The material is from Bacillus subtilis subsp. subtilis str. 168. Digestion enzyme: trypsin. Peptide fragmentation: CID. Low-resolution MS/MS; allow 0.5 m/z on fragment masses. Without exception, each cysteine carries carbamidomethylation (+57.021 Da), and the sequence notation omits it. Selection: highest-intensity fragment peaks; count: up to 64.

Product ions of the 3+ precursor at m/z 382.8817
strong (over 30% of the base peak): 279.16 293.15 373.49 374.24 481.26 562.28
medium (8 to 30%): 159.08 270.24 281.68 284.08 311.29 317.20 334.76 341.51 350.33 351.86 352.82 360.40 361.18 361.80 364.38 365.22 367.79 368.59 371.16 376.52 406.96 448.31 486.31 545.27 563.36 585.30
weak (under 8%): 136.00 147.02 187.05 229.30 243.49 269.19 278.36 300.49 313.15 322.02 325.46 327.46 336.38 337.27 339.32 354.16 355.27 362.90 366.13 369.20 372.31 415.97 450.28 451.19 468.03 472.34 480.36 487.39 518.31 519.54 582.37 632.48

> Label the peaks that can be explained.
317.20 = y(3) +GLK | 159.08 = y(3) 2+ | 448.31 = y(4) +M | 562.28 = y(5) +N | 281.68 = y(5) 2+ | 270.24 = b(2) +LR | 486.31 = b(4) +DT | 585.30 = b(5) +V | 293.15 = b(5) 2+ | 350.33 = b(6) 2+ +N | 545.27 = y(5)-NH3 | 406.96 = b(7)-H2O 2+ | 487.39 = b(4) 13C | 563.36 = y(5) 13C

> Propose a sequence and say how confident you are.
LRDTVNMGLK
Conf.: 99%
Other possibilities: none